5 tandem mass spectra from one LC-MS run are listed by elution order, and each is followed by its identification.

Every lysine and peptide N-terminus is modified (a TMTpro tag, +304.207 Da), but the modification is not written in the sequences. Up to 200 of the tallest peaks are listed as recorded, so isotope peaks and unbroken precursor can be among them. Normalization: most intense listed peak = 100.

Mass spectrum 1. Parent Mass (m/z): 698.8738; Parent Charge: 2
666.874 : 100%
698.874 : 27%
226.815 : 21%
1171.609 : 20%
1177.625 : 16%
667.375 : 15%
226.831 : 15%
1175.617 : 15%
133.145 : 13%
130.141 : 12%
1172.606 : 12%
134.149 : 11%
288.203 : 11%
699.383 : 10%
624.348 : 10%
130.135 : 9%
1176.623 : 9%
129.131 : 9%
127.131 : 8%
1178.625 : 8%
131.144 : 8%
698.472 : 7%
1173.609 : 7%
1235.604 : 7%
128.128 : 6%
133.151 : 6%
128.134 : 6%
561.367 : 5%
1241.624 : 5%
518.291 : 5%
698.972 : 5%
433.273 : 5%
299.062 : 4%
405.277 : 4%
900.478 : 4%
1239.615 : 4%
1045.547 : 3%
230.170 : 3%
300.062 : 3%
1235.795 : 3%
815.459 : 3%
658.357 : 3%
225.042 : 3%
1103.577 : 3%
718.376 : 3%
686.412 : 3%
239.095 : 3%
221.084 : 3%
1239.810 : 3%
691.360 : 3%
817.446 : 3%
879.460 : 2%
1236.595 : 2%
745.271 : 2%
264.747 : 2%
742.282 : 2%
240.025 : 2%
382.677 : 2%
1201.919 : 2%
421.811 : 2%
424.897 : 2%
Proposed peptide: QM[+15.9949]VAETELR
Posterior probability: 0.90
Also possible: none
Share of listed intensity explained: 55% | Bond coverage: 5 of 8 | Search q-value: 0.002 | Species: Bdellovibrio bacteriovorus
Annotated peaks:
m/z 127.131: reporter
m/z 128.128: reporter
m/z 128.134: reporter
m/z 129.131: reporter
m/z 130.135: reporter
m/z 130.141: reporter
m/z 131.144: reporter
m/z 133.145: reporter
m/z 133.151: reporter
m/z 134.149: reporter
m/z 288.203: y2
m/z 405.277: a1
m/z 433.273: b1
m/z 518.291: y4
m/z 666.874: parent-CH4SO^2
m/z 667.375: parent-CH4SO^2 13C
m/z 686.412: b4-CH4SO
m/z 698.874: parent^2
m/z 718.376: y6
m/z 815.459: b5-CH4SO
m/z 817.446: y7
m/z 879.460: b5
m/z 900.478: y8-CH4SO
m/z 1045.547: b7-CH4SO

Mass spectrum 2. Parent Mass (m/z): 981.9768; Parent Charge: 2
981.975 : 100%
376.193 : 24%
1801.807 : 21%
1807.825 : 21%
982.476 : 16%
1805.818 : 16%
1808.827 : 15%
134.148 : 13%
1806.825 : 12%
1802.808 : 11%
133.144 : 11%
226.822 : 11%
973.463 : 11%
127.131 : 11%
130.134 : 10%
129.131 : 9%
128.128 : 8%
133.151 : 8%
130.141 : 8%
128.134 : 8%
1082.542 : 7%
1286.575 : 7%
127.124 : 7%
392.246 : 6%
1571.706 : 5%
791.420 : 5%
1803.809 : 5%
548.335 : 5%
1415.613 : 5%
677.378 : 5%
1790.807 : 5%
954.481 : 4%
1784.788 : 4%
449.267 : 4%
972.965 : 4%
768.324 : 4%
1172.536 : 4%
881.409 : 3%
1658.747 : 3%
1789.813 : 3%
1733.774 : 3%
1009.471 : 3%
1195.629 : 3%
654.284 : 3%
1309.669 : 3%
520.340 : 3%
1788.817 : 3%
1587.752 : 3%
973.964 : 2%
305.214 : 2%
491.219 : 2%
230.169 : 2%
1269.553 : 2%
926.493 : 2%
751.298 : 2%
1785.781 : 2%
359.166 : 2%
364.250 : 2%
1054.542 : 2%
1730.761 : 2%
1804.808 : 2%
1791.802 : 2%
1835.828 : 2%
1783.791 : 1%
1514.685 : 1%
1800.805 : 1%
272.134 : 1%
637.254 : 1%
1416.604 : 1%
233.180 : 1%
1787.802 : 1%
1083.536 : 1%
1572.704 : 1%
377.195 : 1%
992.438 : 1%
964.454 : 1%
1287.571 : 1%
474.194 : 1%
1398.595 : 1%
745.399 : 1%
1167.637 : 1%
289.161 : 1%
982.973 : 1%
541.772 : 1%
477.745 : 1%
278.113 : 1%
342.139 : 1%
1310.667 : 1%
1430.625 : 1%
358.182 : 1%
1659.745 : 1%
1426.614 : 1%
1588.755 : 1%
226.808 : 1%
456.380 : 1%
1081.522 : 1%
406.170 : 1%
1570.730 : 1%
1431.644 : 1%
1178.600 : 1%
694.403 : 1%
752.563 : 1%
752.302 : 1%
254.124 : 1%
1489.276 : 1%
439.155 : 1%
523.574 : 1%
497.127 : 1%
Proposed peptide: SGVENYQINYDSNR
Posterior probability: 0.99
Also possible: none
Share of listed intensity explained: 72% | Bond coverage: 13 of 13 | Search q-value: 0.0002 | Species: Bdellovibrio bacteriovorus
Annotated peaks:
m/z 127.124: reporter
m/z 127.131: reporter
m/z 128.128: reporter
m/z 128.134: reporter
m/z 129.131: reporter
m/z 130.134: reporter
m/z 130.141: reporter
m/z 133.144: reporter
m/z 133.151: reporter
m/z 134.148: reporter
m/z 272.134: y2-NH3
m/z 278.113: internal NY
m/z 289.161: y2
m/z 305.214: tag ion
m/z 358.182: y3-H2O
m/z 359.166: y3-NH3
m/z 364.250: a1
m/z 376.193: y3
m/z 377.195: y3 13C
m/z 392.246: b1
m/z 406.170: internal NYQ
m/z 449.267: b2
m/z 474.194: y4-NH3
m/z 491.219: y4
m/z 520.340: a3
m/z 548.335: b3
m/z 637.254: y5-NH3
m/z 654.284: y5
m/z 677.378: b4
m/z 751.298: y6-NH3
m/z 752.302: y6-NH3 13C
m/z 768.324: y6
m/z 791.420: b5
m/z 881.409: y7
m/z 926.493: a6
m/z 954.481: b6
m/z 972.965: parent-H2O^2
m/z 973.463: parent-NH3^2
m/z 973.964: parent-NH3^2 13C
m/z 981.975: parent^2
m/z 982.476: parent^2 13C
m/z 982.973: parent^2 13C2
m/z 992.438: y8-NH3
m/z 1009.471: y8
m/z 1054.542: a7
m/z 1082.542: b7
m/z 1083.536: b7 13C
m/z 1167.637: a8
m/z 1172.536: y9
m/z 1178.600: b8-NH3
m/z 1195.629: b8
m/z 1269.553: y10-NH3
m/z 1286.575: y10
m/z 1287.571: y10 13C
m/z 1309.669: b9
m/z 1310.667: b9 13C
m/z 1398.595: y11-NH3
m/z 1415.613: y11
m/z 1416.604: y11 13C
m/z 1514.685: y12
m/z 1570.730: b11-NH3
m/z 1571.706: y13
m/z 1572.704: y13 13C
m/z 1587.752: b11
m/z 1588.755: b11 13C
m/z 1788.817: b13
m/z 1789.813: b13 13C
m/z 1790.807: b13 13C2
m/z 1791.802: b13 13C3

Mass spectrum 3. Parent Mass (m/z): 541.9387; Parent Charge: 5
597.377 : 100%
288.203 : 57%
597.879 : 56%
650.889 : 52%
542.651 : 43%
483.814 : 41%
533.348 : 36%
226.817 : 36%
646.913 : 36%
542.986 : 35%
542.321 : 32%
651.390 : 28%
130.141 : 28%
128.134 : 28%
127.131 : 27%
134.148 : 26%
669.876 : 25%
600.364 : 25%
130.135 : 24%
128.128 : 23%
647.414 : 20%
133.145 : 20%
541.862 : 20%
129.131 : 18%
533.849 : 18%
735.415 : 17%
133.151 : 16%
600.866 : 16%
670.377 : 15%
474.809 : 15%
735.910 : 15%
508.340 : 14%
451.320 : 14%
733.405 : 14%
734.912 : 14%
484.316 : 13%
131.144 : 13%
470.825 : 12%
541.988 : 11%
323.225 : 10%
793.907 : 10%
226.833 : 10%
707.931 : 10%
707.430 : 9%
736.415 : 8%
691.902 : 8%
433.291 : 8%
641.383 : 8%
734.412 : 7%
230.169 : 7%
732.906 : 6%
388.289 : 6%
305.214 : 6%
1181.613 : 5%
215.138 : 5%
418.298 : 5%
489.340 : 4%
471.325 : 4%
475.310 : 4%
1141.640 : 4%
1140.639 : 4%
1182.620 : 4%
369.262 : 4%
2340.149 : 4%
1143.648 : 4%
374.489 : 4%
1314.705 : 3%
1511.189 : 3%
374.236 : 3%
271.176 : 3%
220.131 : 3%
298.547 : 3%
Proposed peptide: KGATVQVITGSDKGK
Posterior probability: 0.99
Also possible: none
Share of listed intensity explained: 62% | Bond coverage: 11 of 14 | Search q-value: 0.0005 | Species: Bdellovibrio bacteriovorus
Annotated peaks:
m/z 127.131: reporter
m/z 128.128: reporter
m/z 128.134: reporter
m/z 129.131: reporter
m/z 130.135: reporter
m/z 130.141: reporter
m/z 131.144: reporter
m/z 133.145: reporter
m/z 133.151: reporter
m/z 134.148: reporter
m/z 215.138: internal IT
m/z 305.214: tag ion
m/z 369.262: b1^2
m/z 433.291: b3^2
m/z 451.320: y1
m/z 470.825: y3^2
m/z 471.325: y3^2 13C
m/z 474.809: b4-H2O^2
m/z 475.310: b4-H2O^2 13C
m/z 483.814: b4^2
m/z 484.316: b4^2 13C
m/z 508.340: y2
m/z 533.348: b5^2
m/z 533.849: b5^2 13C
m/z 597.377: b6^2
m/z 597.879: b6^2 13C
m/z 600.364: y6^2
m/z 600.866: y6^2 13C
m/z 646.913: b7^2
m/z 647.414: b7^2 13C
m/z 650.889: y7^2
m/z 651.390: y7^2 13C
m/z 707.430: y8^2
m/z 707.931: y8^2 13C

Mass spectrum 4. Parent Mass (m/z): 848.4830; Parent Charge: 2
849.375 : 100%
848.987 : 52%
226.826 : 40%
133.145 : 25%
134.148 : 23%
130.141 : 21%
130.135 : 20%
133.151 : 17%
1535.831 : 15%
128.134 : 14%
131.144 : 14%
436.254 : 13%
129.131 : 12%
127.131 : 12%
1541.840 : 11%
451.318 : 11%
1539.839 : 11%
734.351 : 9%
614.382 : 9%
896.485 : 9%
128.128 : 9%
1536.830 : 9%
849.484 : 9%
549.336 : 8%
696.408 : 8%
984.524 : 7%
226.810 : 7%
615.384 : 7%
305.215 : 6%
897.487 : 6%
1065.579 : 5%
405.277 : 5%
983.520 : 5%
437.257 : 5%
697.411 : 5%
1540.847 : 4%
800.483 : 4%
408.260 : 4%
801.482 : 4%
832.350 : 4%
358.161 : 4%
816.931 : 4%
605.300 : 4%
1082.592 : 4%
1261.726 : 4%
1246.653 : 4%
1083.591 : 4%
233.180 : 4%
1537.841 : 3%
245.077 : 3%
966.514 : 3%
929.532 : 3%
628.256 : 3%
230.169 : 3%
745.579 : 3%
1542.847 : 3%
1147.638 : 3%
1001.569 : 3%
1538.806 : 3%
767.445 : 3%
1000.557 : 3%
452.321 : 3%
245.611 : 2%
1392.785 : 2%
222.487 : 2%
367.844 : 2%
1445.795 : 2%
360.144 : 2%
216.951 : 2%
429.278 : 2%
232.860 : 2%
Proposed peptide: MLFAESVYK
Posterior probability: 0.99
Also possible: none
Share of listed intensity explained: 45% | Bond coverage: 8 of 8 | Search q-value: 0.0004 | Species: Bdellovibrio bacteriovorus
Annotated peaks:
m/z 127.131: reporter
m/z 128.128: reporter
m/z 128.134: reporter
m/z 129.131: reporter
m/z 130.135: reporter
m/z 130.141: reporter
m/z 131.144: reporter
m/z 133.145: reporter
m/z 133.151: reporter
m/z 134.148: reporter
m/z 305.215: tag ion
m/z 408.260: a1
m/z 436.254: b1
m/z 437.257: b1 13C
m/z 451.318: y1
m/z 452.321: y1 13C
m/z 549.336: b2
m/z 614.382: y2
m/z 615.384: y2 13C
m/z 696.408: b3
m/z 697.411: b3 13C
m/z 767.445: b4
m/z 800.483: y4
m/z 801.482: y4 13C
m/z 896.485: b5
m/z 897.487: b5 13C
m/z 929.532: y5
m/z 983.520: b6
m/z 1000.557: y6
m/z 1001.569: y6 13C
m/z 1082.592: b7
m/z 1083.591: b7 13C
m/z 1147.638: y7

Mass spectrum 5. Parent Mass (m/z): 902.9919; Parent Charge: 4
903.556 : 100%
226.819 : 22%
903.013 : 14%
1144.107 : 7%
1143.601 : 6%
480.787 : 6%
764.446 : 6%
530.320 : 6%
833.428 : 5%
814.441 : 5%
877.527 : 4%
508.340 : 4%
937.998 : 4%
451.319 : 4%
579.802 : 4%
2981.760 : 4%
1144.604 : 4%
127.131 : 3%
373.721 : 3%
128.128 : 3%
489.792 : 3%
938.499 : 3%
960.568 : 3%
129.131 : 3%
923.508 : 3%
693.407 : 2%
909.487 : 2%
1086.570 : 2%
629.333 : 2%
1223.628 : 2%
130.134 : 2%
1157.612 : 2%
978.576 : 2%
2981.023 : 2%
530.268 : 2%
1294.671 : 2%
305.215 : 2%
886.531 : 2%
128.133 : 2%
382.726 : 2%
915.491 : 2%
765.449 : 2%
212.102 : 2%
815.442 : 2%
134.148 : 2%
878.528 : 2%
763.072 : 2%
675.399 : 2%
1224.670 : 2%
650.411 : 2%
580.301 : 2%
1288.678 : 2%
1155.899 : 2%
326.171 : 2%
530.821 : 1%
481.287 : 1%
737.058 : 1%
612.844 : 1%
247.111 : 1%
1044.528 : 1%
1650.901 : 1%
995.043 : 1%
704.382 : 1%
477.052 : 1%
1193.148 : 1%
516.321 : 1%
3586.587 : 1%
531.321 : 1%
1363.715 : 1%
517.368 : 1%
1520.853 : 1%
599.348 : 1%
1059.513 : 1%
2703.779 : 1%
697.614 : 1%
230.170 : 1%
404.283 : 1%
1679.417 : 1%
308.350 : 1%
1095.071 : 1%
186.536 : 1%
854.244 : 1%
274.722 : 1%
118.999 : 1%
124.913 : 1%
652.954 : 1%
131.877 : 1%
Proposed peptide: SLSTAITVM[+15.9949]VPNSLGPAELLAHYGTDAQK
Posterior probability: 0.99
Also possible: none
Share of listed intensity explained: 27% | Bond coverage: 16 of 28 | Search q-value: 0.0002 | Species: Bdellovibrio bacteriovorus
Annotated peaks:
m/z 127.131: reporter
m/z 128.128: reporter
m/z 128.133: reporter
m/z 129.131: reporter
m/z 130.134: reporter
m/z 134.148: reporter
m/z 305.215: tag ion
m/z 451.319: y1
m/z 650.411: y3
m/z 675.399: b4-H2O
m/z 693.407: b4
m/z 704.382: y10^2
m/z 764.446: b5
m/z 765.449: b5 13C
m/z 877.527: b6
m/z 878.528: b6 13C
m/z 909.487: y14^2
m/z 923.508: y6
m/z 937.998: y15^2
m/z 938.499: y15^2 13C
m/z 960.568: b7-H2O
m/z 978.576: b7
m/z 1086.570: y7
m/z 1095.071: y18^2
m/z 1143.601: y19^2
m/z 1144.107: y19^2 13C
m/z 1144.604: y19^2 13C2
m/z 1193.148: y20^2
m/z 1223.628: y8
m/z 1224.670: b9
m/z 1294.671: y9
m/z 1363.715: b24-NH3^2

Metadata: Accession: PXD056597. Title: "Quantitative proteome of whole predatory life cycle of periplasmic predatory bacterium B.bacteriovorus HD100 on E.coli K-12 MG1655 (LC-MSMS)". This one is from Bdellovibrio bacteriovorus HD100. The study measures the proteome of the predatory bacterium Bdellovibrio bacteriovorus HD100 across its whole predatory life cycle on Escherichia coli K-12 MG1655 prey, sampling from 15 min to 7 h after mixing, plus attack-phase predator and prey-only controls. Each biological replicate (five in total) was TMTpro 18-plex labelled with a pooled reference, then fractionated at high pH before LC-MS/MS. The sample: strain: HD100 and K-12 MG1655; material: cell pellet; genotype: wild type; medium: Ca/HEPES buffer. Digestion protease: trypsin. Spectra from Orbitrap Fusion Lumos.